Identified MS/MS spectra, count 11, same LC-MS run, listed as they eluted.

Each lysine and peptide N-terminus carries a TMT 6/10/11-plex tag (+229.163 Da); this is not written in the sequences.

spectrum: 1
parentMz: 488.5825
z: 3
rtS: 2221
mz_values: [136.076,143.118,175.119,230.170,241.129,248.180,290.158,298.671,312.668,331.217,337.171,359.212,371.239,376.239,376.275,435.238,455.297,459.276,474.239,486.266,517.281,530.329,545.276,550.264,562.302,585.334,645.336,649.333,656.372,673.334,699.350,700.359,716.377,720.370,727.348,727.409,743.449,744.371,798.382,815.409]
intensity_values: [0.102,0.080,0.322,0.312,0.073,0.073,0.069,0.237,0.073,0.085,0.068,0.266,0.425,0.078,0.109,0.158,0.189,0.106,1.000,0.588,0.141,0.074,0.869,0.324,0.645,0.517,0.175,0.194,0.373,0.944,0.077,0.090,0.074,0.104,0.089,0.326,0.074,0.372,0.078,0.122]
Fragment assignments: 175.119 y_1 +R, 435.238 y_3 +LM(+15.99), 550.264 y_4 +D, 649.333 y_5 +V, 720.370 y_6 +A, 359.212 b_1 +E, 474.239 b_2 +D, 545.276 b_3 +A, 673.334 b_4 +Q, 744.371 b_5 +A, 815.409 b_6 +A, 371.239 y_3-64, 486.266 y_4-64, 585.334 y_5-64, 656.372 y_6-64, 727.409 y_7-64, 727.348 b_5-17, 798.382 b_6-17, 331.217 a_1, 517.281 a_3, 645.336 a_4, 716.377 a_5, 230.170 intact tag
Potential peptides:
  EDAQAAVDLM(+15.99)R: 99%
Bond coverage: 9 of 10
Neutral mass: 1462.726 Da

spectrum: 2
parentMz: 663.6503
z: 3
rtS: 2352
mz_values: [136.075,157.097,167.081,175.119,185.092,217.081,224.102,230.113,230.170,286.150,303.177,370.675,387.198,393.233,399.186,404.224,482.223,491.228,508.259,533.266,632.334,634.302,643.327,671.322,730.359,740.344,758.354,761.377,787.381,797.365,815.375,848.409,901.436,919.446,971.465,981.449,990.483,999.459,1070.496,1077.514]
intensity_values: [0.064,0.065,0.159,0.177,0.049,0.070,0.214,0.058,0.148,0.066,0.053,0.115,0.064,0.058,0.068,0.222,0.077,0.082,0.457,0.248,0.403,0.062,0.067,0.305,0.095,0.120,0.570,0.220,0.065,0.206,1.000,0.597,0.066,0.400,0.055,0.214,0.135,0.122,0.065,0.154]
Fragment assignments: 175.119 y_1 +R, 303.177 y_2 +Q, 404.224 y_3 +T, 533.266 y_4 +E, 632.334 y_5 +V, 761.377 y_6 +E, 848.409 y_7 +S, 919.446 y_8 +A, 990.483 y_9 +A, 1077.514 y_10 +S, 393.233 b_1 +Y, 508.259 b_2 +D, 671.322 b_3 +Y, 758.354 b_4 +S, 815.375 b_5 +G, 999.459 b_7 +PS, 1070.496 b_8 +A, 286.150 y_2-17, 387.198 y_3-17, 901.436 y_8-18, 740.344 b_4-18, 797.365 b_5-18, 981.449 b_7-18, 643.327 a_3, 730.359 a_4, 787.381 a_5, 971.465 a_7, 157.097 internal PS-28, 167.081 internal PS-18, 185.092 internal PS, 217.081 internal SE, 230.113 internal TQ, 136.075 Y immonium, 230.170 intact tag
Potential peptides:
  YDYSGPSAASEVETQR: 99%
Bond coverage: 15 of 15
Neutral mass: 1987.929 Da

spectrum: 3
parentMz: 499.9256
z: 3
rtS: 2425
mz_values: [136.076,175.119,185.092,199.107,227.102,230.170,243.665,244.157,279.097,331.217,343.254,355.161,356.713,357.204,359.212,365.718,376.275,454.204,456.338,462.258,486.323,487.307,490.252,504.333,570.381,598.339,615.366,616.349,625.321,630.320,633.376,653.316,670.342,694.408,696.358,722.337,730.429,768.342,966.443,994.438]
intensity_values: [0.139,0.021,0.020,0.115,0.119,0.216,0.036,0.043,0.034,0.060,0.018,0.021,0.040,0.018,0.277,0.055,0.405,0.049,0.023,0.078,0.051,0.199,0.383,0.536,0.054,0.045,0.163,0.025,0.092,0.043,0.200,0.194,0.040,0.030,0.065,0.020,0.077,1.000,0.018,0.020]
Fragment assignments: 376.275 y_1 +K, 504.333 y_2 +Q, 633.376 y_3 +E, 730.429 y_4 +P, 365.718 y_4^2, 359.212 b_1 +E, 490.252 b_2 +M, 653.316 b_3 +Y, 768.342 b_4 +D, 994.438 b_6 +PE, 486.323 y_2-18, 487.307 y_2-17, 244.157 y_2-17^2, 615.366 y_3-18, 616.349 y_3-17, 356.713 y_4-18^2, 357.204 y_4-17^2, 331.217 a_1, 462.258 a_2, 625.321 a_3, 966.443 a_6, 199.107 internal PE-28, 227.102 internal PE, 279.097 internal YD, 355.161 internal PEQ, 136.076 Y immonium, 230.170 intact tag
Potential peptides:
  EMYDPEQK: 99%
Bond coverage: 7 of 7
Neutral mass: 1496.755 Da

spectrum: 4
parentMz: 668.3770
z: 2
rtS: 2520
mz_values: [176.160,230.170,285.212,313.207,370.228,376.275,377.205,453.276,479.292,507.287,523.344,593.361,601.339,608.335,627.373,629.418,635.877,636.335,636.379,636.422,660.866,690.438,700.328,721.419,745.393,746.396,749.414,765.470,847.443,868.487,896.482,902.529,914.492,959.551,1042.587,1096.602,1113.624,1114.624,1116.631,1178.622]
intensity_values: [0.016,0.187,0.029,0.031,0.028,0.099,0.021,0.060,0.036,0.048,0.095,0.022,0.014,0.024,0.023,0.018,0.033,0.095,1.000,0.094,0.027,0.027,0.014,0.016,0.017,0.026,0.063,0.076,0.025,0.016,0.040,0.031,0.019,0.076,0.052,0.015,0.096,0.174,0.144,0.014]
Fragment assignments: 376.275 y_1 +K, 523.344 y_2 +F, 636.422 y_3 +L, 765.470 y_4 +E, 902.529 y_5 +H, 959.551 y_6 +G, 377.205 b_1 +M(+15.99), 700.328 b_4 +GHE, 370.228 b_2-64, 507.287 b_3-64, 749.414 b_5-64, 896.482 b_6-64, 636.379 p-64^2, 230.170 intact tag
Potential peptides:
  M(+15.99)GHELFK: 99%
Bond coverage: 6 of 6
Neutral mass: 1334.739 Da

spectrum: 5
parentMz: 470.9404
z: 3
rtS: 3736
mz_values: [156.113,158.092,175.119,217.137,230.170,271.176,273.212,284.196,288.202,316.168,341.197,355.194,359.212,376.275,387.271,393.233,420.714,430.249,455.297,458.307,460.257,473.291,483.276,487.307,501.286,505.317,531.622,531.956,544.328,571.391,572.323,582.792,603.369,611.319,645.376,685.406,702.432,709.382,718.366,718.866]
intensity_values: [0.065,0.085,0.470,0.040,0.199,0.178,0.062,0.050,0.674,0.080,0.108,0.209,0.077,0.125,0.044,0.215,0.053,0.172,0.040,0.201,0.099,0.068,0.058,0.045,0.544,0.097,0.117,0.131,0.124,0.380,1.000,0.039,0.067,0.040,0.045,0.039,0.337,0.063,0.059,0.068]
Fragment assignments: 175.119 y_1 +R, 288.202 y_2 +I, 387.271 y_3 +V, 458.307 y_4 +A, 571.391 y_5 +L, 702.432 y_6 +M, 359.212 b_1 +E, 430.249 b_2 +A, 501.286 b_3 +A, 572.323 b_4 +A, 709.382 b_5 +H, 355.194 b_5^2, 420.714 b_6^2 +M, 158.092 y_1-17, 271.176 y_2-17, 685.406 y_6-17, 483.276 b_3-18, 473.291 a_3, 544.328 a_4, 284.196 internal LAV, 316.168 internal MLA, 230.170 intact tag
Potential peptides:
  EAAAHMLAVIR: 99%
Bond coverage: 10 of 10
Neutral mass: 1409.799 Da

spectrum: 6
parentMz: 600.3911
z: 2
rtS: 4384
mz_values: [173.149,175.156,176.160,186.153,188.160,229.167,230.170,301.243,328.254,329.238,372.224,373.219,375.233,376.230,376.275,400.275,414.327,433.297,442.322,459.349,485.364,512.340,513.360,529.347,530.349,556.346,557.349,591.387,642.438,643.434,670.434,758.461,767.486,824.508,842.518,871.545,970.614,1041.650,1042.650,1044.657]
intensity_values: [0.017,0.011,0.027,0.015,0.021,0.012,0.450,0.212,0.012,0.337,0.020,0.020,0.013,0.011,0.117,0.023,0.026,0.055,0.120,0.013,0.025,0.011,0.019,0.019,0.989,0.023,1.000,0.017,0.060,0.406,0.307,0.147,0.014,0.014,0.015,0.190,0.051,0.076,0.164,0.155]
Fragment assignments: 376.275 y_1 +K, 433.297 y_2 +G, 530.349 y_3 +P, 643.434 y_4 +I, 758.461 y_5 +D, 871.545 y_6 +I, 329.238 b_1 +V, 442.322 b_2 +I, 557.349 b_3 +D, 670.434 b_4 +I, 767.486 b_5 +P, 824.508 b_6 +G, 512.340 y_3-18, 301.243 a_1, 414.327 a_2, 642.438 a_4, 591.387 p-18^2, 230.170 intact tag
Potential peptides:
  VIDIPGK: 99%
Bond coverage: 6 of 6
Neutral mass: 1198.768 Da

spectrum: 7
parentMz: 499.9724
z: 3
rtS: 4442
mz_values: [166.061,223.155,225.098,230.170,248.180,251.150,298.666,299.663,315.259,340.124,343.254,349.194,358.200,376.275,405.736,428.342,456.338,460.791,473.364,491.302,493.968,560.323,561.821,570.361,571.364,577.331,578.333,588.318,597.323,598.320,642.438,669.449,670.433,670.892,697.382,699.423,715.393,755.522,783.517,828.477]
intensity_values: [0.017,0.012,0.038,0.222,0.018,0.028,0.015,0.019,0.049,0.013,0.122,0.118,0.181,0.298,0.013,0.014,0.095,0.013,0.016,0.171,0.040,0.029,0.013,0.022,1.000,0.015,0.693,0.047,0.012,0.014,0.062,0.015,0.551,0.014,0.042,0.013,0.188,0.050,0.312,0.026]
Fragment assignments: 376.275 y_1 +K, 491.302 y_2 +D, 578.333 y_3 +S, 715.393 y_4 +H, 358.200 y_4^2, 828.477 y_5 +L, 343.254 b_1 +L, 456.338 b_2 +I, 571.364 b_3 +D, 670.433 b_4 +V, 783.517 b_5 +L, 460.791 b_6^2 +H, 561.821 b_8^2 +SD, 560.323 y_3-18, 697.382 y_4-18, 349.194 y_4-18^2, 405.736 y_5-18^2, 315.259 a_1, 428.342 a_2, 642.438 a_4, 755.522 a_5, 493.968 p-18^3, 223.155 internal LH-28, 225.098 internal HS, 251.150 internal LH, 340.124 internal HSD, 230.170 intact tag
Potential peptides:
  LIDVLHSDK: 99%
Bond coverage: 8 of 8
Neutral mass: 1496.895 Da

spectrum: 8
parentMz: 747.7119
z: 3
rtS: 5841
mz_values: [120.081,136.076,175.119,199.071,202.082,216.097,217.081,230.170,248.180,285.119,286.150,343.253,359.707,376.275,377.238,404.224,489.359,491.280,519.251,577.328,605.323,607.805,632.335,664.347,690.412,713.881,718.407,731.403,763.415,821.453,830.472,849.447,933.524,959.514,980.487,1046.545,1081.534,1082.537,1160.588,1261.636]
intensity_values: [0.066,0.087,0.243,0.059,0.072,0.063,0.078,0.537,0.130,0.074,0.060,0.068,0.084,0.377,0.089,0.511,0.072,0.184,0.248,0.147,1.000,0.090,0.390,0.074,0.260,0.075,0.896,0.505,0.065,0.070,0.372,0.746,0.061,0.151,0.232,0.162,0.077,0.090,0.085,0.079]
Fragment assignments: 175.119 y_1 +R, 404.224 y_3 +TQ, 519.251 y_4 +D, 632.335 y_5 +L, 731.403 y_6 +V, 830.472 y_7 +V, 959.514 y_8 +E, 1046.545 y_9 +S, 1160.588 y_10 +N, 1261.636 y_11 +T, 377.238 b_1 +F, 491.280 b_2 +N, 605.323 b_3 +N, 718.407 b_4 +I, 849.447 b_5 +M, 980.487 b_6 +M, 1081.534 b_7 +T, 286.150 y_2-17, 577.328 a_3, 690.412 a_4, 821.453 a_5, 199.071 internal SE-18, 202.082 internal NS, 216.097 internal TN, 217.081 internal SE, 120.081 F immonium, 230.170 intact tag, 1082.537 b_7+i
Potential peptides:
  FNNIMMTNSEVVLDTQR: 99%
Bond coverage: 15 of 16
Neutral mass: 2240.114 Da

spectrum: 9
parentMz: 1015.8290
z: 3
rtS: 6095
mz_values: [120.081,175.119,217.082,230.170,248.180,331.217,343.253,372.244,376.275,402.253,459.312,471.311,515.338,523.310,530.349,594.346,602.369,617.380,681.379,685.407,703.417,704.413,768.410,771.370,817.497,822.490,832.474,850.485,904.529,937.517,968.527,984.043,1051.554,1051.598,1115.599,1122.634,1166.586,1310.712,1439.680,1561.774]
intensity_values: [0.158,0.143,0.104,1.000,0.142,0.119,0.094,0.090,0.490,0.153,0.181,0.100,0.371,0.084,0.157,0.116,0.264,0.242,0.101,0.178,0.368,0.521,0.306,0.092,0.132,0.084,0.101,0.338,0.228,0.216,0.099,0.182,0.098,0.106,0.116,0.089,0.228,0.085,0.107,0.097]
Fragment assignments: 376.275 y_1 +K, 523.310 y_2 +M(+15.99), 594.346 y_3 +A, 681.379 y_4 +S, 768.410 y_5 +S, 968.527 y_7 +SI, 1115.599 y_8 +F, 331.217 b_1 +T, 402.253 b_2 +A, 515.338 b_3 +L, 602.369 b_4 +S, 703.417 b_5 +T, 850.485 b_6 +F, 937.517 b_7 +S, 1051.554 b_8 +N, 1166.586 b_9 +D, 1439.680 b_12 +GTD, 459.312 y_2-64, 530.349 y_3-64, 617.380 y_4-64, 704.413 y_5-64, 817.497 y_6-64, 904.529 y_7-64, 1051.598 y_8-64, 1122.634 y_9-64, 1310.712 y_11-64, 685.407 b_5-18, 832.474 b_6-18, 822.490 a_6, 217.082 internal TD, 120.081 F immonium, 230.170 intact tag
Potential peptides:
  TALSTFSNDGTDTMSTAFSISSAM(+15.99)K: 99%
Bond coverage: 17 of 24
Neutral mass: 3044.465 Da

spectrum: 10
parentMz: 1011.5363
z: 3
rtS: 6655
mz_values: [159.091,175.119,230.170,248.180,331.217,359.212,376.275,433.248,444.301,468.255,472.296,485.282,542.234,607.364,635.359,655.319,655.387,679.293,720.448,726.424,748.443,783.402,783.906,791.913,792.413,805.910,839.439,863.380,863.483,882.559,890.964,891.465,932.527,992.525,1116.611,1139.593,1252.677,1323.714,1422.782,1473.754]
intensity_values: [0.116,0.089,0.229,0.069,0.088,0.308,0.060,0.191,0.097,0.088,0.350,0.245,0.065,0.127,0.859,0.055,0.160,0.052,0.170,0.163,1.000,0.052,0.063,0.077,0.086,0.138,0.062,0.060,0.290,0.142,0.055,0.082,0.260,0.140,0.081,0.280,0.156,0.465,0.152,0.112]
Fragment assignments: 175.119 y_1 +R, 485.282 y_4 +PVN, 655.387 y_6 +GL, 726.424 y_7 +A, 863.483 y_8 +H, 992.525 y_9 +E, 1139.593 y_10 +F, 1252.677 y_11 +I, 1323.714 y_12 +A, 1422.782 y_13 +V, 359.212 b_1 +E, 472.296 b_2 +I, 635.359 b_3 +Y, 748.443 b_4 +I, 932.527 b_6 +PS, 1116.611 b_8 +PS, 1473.754 b_11 +WGN, 805.910 b_12^2 +H, 890.964 b_14^2 +VA, 468.255 y_4-17, 331.217 a_1, 444.301 a_2, 607.364 a_3, 720.448 a_4, 542.234 internal PSWGN, 679.293 internal PSWGNH, 159.091 W immonium, 230.170 intact tag, 891.465 b_14^2+i
Potential peptides:
  EIYIPSPSWGNHVAIFEHAGLPVNR: 99%
Bond coverage: 17 of 24
Neutral mass: 3031.587 Da

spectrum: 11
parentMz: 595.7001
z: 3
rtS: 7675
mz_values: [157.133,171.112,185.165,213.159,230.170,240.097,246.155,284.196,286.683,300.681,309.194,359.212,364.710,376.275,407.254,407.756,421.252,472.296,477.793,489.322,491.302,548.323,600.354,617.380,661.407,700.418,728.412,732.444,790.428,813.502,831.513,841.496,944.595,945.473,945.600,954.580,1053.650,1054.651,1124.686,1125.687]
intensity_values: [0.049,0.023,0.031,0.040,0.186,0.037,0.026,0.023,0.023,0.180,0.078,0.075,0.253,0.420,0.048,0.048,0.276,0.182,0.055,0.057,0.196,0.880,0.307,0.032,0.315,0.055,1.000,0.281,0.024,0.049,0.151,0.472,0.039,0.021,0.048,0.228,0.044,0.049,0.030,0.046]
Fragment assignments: 376.275 y_1 +K, 491.302 y_2 +D, 246.155 y_2^2, 548.323 y_3 +G, 661.407 y_4 +I, 732.444 y_5 +A, 831.513 y_6 +V, 944.595 y_7 +L, 359.212 b_1 +E, 472.296 b_2 +I, 600.354 b_3 +Q, 728.412 b_4 +Q, 841.496 b_5 +I, 954.580 b_6 +L, 1053.650 b_7 +V, 1124.686 b_8 +A, 813.502 y_6-18, 407.254 y_6-18^2, 700.418 a_4, 171.112 internal VA, 185.165 internal LV-28, 213.159 internal LV, 284.196 internal LVA, 230.170 intact tag, 407.756 y_6-18^2+i, 1054.651 b_7+i
Potential peptides:
  EIQQILVAIGDK: 99%
Bond coverage: 11 of 11
Neutral mass: 1784.078 Da

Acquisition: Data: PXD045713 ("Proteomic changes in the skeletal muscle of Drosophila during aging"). The sample derives from Drosophila melanogaster. Conditions of this sample: run type: fraction series; strain: w1118; material: thorax (skeletal muscle), male; mixed conditions: age 1 week and 8 weeks; fraction: 1. Proteins were digested with trypsin. Acquisition details: instrument Orbitrap Fusion, fragmentation HCD.